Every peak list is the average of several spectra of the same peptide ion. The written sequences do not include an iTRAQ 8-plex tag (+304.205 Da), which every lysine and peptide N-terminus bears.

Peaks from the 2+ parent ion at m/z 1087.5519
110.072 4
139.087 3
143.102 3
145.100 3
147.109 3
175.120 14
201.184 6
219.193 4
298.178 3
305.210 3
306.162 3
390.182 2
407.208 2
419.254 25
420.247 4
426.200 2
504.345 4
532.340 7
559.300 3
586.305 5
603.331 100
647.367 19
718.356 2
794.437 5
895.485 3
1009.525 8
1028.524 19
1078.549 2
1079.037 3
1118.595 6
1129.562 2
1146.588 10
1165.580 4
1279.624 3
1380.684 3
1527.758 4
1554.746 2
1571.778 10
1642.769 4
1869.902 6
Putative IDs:
  NIDFTNHPAAADPVTMR	99%
Mods: only the fixed ones; Formula: C87[13C]7H148N27[15N]O29S; Matched intensity: 89%; Species: Escherichia coli
Labelled peaks: 603.331 = y5 | 419.254 = b1 | 647.367 = b3 | 1028.524 = y10 | 175.120 = y1 | 1146.588 = b7 | 1571.778 = b12 | 1009.525 = b6 | 532.340 = b2 | 1118.595 = a7 | 586.305 = y5-NH3 | 794.437 = b4 | 110.072 = H immonium | 1527.758 = y14 | 1165.580 = y11 | 1642.769 = y15 | 504.345 = a2 | 1380.684 = y13 | 306.162 = y2 | 298.178 = internal PVT | 1279.624 = y12 | 305.210 = cleaved tag | 1079.037 = precursor-NH3^2 | 895.485 = b5 | 390.182 = y3-NH3 | 718.356 = y6 | 1129.562 = b7-NH3 | 426.200 = internal PAAAD | 1078.549 = precursor-H2O^2 | 1554.746 = b12-NH3 | 407.208 = y3

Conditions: The sample was prepared from Escherichia coli. Peptides were fragmented with HCD.